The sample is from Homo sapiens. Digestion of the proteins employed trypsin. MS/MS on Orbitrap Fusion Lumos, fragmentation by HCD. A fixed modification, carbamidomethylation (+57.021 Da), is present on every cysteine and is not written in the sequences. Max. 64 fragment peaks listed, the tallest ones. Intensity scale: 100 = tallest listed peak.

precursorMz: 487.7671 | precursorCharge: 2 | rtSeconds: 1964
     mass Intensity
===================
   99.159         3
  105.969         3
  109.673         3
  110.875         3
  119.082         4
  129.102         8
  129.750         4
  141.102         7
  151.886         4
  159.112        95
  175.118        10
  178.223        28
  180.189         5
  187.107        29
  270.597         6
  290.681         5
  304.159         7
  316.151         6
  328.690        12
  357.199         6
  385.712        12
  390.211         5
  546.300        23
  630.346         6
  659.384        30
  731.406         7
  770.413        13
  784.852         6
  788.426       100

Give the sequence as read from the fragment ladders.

The uncharged mass of the precursor at m/z 487.7671 (2+) is 973.520 Da.

For the y series, read from the C-terminus and start from water plus a proton (19.018):
y1 175.118: +156.100 = R
y2 304.159: +129.041 = E
y(n) 546.300: +242.141 = a gap consistent with E + L/I, or K + N
y(n) 659.384: +113.084 = L/I
y(n) 788.426: +129.042 = E
Last y ion to whole peptide (MH+): 186.10 = a gap consistent with S + V

b series, read from the N-terminus, beginning at a proton (1.007):
b2 187.107: +186.100 = a gap consistent with S + V
b3 316.151: +129.044 = E

From these steps alone: [gap 186.100]EL[gap 242.141]ER. Each L may be isoleucine.

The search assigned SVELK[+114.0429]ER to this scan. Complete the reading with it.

Gap 186.100 -> SV (186.100)
Gap 242.141 -> K[+114.0429] (242.138)
The peptide's calculated mass is 973.519 Da.

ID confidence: 99%
Peaks accounted for: 788.426 y5, 159.112 a2, 659.384 y4, 187.107 b2, 546.300 y3, 770.413 y5-H2O, 385.712 y5-H2O²⁺, 175.118 y1, 304.159 y2, 316.151 b3